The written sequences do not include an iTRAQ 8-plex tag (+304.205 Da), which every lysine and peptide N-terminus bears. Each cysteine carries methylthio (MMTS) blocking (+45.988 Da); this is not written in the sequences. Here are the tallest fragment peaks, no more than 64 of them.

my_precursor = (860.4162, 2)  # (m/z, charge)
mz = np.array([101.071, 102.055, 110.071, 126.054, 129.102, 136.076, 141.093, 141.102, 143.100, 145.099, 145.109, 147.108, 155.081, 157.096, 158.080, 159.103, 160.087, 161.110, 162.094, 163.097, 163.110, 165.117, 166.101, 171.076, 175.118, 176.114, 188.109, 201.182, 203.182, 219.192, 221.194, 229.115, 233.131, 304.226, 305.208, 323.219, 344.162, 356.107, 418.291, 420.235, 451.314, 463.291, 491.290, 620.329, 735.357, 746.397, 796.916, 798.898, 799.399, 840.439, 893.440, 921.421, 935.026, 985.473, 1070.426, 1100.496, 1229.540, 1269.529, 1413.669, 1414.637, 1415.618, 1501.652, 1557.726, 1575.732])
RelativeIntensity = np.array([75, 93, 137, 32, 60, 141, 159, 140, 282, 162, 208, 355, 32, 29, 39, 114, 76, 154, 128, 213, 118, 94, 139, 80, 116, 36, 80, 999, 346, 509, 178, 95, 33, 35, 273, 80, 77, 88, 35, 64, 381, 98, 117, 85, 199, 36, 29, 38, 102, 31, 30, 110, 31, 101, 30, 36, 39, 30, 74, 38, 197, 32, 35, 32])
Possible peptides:
1. WEN(+0.98)GECAQK, 99%
Mods: deamidation on N3
Precursor mass error: -2.3 ppm
Intensity explained: 19%
Backbone bonds with an ion: 6 of 8
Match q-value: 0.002
Organism: Bos taurus
Precursor neutral mass: 1718.818 Da
Interpreted peaks: 451.314 is y1, 799.399 is y4, 985.473 is y6, 1100.496 is y7, 1229.540 is y8, 491.290 is b1, 620.329 is b2, 735.357 is b3, 921.421 is b5, 1070.426 is b6, 1269.529 is b8, 463.291 is a1, 101.071 is immonium Q, 102.055 is immonium E

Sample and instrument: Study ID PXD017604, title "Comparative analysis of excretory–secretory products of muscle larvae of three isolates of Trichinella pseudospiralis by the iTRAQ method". Sample organism: Trichinella pseudospiralis. The sample: material: excretory-secretory products of muscle larvae; time: muscle larva stage; isolates mixed: USA, Australia, Russia (2 channels each). Protease for the digest: trypsin. Spectra were acquired on Q Exactive.